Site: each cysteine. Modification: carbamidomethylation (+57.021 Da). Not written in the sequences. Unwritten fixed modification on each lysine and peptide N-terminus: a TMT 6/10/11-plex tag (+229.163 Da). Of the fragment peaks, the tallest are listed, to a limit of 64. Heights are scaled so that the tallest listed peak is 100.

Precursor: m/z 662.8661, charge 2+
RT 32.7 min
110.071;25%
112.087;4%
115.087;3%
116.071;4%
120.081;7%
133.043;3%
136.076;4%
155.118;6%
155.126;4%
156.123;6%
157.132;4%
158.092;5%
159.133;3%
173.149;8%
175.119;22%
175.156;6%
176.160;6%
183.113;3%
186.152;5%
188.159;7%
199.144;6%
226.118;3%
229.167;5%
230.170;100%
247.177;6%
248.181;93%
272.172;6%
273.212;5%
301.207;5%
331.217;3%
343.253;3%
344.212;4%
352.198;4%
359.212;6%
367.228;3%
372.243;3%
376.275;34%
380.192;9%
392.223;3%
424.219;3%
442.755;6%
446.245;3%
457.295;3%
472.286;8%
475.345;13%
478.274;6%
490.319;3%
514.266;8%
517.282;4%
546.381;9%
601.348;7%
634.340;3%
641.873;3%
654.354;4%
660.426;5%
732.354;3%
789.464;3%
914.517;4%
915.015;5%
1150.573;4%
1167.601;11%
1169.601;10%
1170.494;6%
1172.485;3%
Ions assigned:
ion	m/z
y1	376.28
y2	490.32
b1	359.21
b2	446.25
b3	517.28
a1	331.22
precursor-NH3++	654.35
imm F	120.08
cleaved tag	230.17
Leading candidate: ESAFGNNK
Confidence: 0.25
Next best: AAFDSNNK (0.15)
Measured neutral mass: 1323.718 Da

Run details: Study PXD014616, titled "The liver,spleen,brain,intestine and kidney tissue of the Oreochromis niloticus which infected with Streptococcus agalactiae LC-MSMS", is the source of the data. The biological source of the sample is Oreochromis niloticus niloticus. The sample: fraction: 10. The proteins were cleaved with trypsin. The instrument was Q Exactive, and the fragmentation method was HCD.